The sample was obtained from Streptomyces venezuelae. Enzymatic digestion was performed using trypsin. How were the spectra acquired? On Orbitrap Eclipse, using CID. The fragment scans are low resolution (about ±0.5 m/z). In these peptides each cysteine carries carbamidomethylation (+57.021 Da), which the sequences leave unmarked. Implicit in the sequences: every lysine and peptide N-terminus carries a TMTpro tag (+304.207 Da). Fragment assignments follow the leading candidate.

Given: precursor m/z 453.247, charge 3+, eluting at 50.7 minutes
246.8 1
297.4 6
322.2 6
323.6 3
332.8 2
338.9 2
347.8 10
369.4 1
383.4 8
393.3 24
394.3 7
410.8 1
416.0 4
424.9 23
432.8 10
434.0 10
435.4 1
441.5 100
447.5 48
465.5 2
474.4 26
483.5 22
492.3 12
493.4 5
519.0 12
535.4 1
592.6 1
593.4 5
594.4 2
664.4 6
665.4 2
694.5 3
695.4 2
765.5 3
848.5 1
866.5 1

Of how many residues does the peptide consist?
9 amino acid residues.

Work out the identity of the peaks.
y2 +FR = 322.2; y3 +A = 393.3; y4 +V = 492.3; y5 +T = 593.4; y5²⁺ = 297.4; y6 +T = 694.5; y6²⁺ = 347.8; b2 +ET = 535.4; b3 +E = 664.4; b3²⁺ = 332.8; b4 +T = 765.5; b4²⁺ = 383.4; b5 +T = 866.5; b6²⁺ +V = 483.5; b7²⁺ +A = 519.0; b5-H2O²⁺ = 424.9; b6-H2O²⁺ = 474.4; prec-H2O³⁺ = 447.5; y3 iso1 = 394.3; y4 iso1 = 493.4; y5 iso1 = 594.4; b3 iso1 = 665.4; y6 iso1 = 695.4

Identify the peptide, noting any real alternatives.
ETETTVAFR [confident, 99%]

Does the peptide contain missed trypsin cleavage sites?
Count: 0.

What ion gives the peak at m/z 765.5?
m/z 765.5 = b4; the first 4 residues (ETET), charge 1+.

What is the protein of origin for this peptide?
Histidine triad nucleotide-binding protein (DEJ46_26780, A0A5P2B1P8), residues 26 to 34 (not unique: other genes encoding it, 4).